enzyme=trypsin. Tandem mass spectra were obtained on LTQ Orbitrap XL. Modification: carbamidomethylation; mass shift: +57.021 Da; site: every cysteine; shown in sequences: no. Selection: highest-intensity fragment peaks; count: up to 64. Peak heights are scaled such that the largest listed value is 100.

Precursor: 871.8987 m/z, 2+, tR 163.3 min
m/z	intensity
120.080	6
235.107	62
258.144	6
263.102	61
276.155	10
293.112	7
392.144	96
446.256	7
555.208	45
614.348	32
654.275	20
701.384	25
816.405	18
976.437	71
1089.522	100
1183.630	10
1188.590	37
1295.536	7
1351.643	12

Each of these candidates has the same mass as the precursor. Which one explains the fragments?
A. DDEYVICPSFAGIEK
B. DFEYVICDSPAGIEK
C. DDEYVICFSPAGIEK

Selected: B, DFEYVICDSPAGIEK.

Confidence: high, 99%
Peak annotations: 276.155 y2 | 446.256 y4 | 614.348 y6 | 701.384 y7 | 816.405 y8 | 976.437 y9 | 1089.522 y10 | 1188.590 y11 | 1351.643 y12 | 263.102 b2 | 392.144 b3 | 555.208 b4 | 654.275 b5 | 258.144 y2-H2O | 235.107 a2 | 293.112 int. EY | 120.080 imm(F)